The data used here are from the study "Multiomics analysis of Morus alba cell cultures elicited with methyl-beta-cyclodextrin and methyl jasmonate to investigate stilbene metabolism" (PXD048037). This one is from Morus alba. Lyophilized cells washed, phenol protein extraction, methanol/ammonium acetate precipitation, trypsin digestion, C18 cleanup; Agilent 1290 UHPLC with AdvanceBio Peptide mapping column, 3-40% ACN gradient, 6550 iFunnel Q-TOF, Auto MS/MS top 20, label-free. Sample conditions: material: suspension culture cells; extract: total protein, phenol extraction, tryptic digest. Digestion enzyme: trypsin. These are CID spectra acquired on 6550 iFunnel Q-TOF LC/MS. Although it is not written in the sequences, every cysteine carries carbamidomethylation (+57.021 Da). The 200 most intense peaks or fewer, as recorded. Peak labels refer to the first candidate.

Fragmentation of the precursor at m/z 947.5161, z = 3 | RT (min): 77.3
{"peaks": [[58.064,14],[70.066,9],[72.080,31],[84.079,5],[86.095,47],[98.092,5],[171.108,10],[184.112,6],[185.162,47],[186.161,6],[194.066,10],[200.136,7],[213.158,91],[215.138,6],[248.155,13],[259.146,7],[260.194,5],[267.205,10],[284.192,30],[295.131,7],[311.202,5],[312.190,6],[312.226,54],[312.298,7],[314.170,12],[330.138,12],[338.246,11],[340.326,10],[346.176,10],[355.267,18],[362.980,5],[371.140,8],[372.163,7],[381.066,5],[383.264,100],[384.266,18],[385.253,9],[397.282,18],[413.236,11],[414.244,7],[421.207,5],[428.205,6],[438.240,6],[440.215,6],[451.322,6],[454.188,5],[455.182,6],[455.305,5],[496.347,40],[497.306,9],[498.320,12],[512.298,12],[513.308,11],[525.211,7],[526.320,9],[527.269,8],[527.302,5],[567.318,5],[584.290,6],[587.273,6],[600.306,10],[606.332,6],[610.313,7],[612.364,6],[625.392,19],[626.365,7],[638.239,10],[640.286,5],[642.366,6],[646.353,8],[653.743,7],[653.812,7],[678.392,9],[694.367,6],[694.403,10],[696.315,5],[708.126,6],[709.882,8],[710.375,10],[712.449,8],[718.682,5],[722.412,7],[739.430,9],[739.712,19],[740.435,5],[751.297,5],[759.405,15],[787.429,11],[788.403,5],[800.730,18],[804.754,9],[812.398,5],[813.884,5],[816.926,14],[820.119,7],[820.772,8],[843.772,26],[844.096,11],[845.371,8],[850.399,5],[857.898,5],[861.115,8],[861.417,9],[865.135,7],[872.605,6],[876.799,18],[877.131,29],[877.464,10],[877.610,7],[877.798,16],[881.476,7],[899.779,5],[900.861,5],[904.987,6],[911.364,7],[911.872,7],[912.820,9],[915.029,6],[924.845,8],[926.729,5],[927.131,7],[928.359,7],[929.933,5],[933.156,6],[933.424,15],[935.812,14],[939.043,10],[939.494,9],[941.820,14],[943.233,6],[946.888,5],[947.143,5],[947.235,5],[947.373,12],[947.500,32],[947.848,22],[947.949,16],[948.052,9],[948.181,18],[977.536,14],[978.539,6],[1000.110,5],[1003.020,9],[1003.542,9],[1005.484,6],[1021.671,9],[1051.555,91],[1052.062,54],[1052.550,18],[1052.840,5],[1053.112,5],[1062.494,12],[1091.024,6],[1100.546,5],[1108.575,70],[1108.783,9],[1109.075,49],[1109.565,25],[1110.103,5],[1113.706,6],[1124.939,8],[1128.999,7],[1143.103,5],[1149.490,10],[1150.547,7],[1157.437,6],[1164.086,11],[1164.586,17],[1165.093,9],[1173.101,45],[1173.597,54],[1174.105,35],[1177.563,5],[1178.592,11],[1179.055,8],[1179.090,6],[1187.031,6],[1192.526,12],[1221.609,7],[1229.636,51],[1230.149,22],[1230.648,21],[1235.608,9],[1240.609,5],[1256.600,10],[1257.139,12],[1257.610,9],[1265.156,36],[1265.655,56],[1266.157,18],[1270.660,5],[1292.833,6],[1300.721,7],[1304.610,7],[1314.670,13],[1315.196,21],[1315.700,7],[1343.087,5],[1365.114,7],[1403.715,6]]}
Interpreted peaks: 260.194 y(2), 709.882 y(13)^2+, 881.476 y(16)^2+, 1003.020 y(18)^2+, 1051.555 y(19)^2+, 1108.575 y(20)^2+, 1173.101 y(21)^2+, 1229.636 y(22)^2+, 1265.156 y(23)^2+, 843.772 y(23)^3+, 1314.670 y(24)^2+, 876.799 y(24)^3+, 213.158 b(2), 312.226 b(3), 383.264 b(4), 496.347 b(5), 625.392 b(6), 739.430 b(7), 1164.086 y(21)-H2O^2+, 1164.586 y(21)-NH3^2+, 722.412 b(7)-NH3, 185.162 a(2), 355.267 a(4), 941.820 precursor-NH3^3+, 314.170 internal AIE, 397.282 internal IVAI, 413.236 internal VAIE, 70.066 Imm-P, 72.080 Imm-V, 86.095 Imm-L/I, 384.266 b(4) isotope, 740.435 b(7) isotope, 877.131 y(24)^3+ isotope, 877.464 y(24)^3+ 2nd isotope, 877.798 y(24)^3+ 3rd isotope, 1052.062 y(19)^2+ isotope, 1109.075 y(20)^2+ isotope, 1165.093 y(21)-NH3^2+ isotope, 1173.597 y(21)^2+ isotope, 1174.105 y(21)^2+ 2nd isotope, 1230.149 y(22)^2+ isotope, 1230.648 y(22)^2+ 2nd isotope, 1265.655 y(23)^2+ isotope, 1266.157 y(23)^2+ 2nd isotope
Best match: VIVAIENPQDMIVQSARPYGQTAVLK
Certainty: 90%
Close rivals: n/a
Modified residues: none | Chemical formula: C126H210N34O38S | Explained intensity: 50% | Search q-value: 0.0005 | Neutral mass: 2839.526 Da | Order not shown by the fragments: V1-I2, Q9-D10, M11-V13, Q14-V24, L25-K26